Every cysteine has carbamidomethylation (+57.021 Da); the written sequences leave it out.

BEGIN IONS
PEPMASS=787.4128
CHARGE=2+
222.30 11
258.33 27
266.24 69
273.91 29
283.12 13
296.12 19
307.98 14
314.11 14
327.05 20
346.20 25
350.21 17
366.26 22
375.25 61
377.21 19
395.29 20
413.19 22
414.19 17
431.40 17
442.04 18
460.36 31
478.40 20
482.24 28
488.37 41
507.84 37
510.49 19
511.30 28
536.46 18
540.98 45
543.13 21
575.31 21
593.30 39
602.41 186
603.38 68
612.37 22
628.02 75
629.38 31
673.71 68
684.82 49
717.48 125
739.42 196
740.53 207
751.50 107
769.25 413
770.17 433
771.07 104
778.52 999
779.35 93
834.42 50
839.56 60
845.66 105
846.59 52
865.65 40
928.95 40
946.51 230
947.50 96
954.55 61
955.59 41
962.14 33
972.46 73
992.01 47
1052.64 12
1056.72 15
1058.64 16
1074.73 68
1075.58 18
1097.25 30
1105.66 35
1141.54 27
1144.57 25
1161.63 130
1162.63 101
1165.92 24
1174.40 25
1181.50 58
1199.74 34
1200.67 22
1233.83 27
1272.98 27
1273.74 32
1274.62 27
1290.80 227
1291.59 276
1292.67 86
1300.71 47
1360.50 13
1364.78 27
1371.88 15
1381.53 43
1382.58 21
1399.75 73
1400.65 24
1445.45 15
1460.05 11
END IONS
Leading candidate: [Acetyl]-LKESQTQDNITVR, probable, 90%
PTMs: acetylation on the N-terminus | Elemental formula: C65H112N20O25 | Precursor error: +0.2 ppm | Matched intensity: 48% | Observed mass: 1572.811 Da | Residues the ladder does not order: L1-K2
Fragment annotation:
  375.25 y3
  488.37 y4
  602.41 y5
  717.48 y6
  845.66 y7
  946.51 y8
  1074.73 y9
  1161.63 y10
  1290.80 y11
  413.19 b3
  972.46 b8
  1199.74 b10
  1300.71 b11
  1399.75 b12
  1144.57 y10-NH3
  1273.74 y11-NH3
  266.24 b2-H2O
  395.29 b3-H2O
  482.24 b4-H2O
  839.56 b7-H2O
  954.55 b8-H2O
  778.52 precursor-H2O²⁺
  603.38 y5 iso1
  846.59 y7 iso1
  947.50 y8 iso1
  1075.58 y9 iso1
  1162.63 y10 iso1
  1200.67 b10 iso1
  1274.62 y11-NH3 iso1
  1400.65 b12 iso1

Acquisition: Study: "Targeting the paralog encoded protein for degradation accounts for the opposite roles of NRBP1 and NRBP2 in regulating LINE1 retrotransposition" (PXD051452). The sample is from Homo sapiens. CHAPS lysis, anti-NRBP1/2 or IgG immunoprecipitation on Protein G Dynabeads, 4–12% Bis-Tris gel, in-gel trypsin digestion; nanoLC C18 on LTQ Orbitrap XL (TOP5) or Orbitrap Elite (TOP25), data-dependent acquisition. Sample conditions: strain: MCF-7; material: cells; extract: immunoprecipitate, in-gel trypsin digest. The proteins had been digested by trypsin. Fragment tolerance: 0.5 m/z.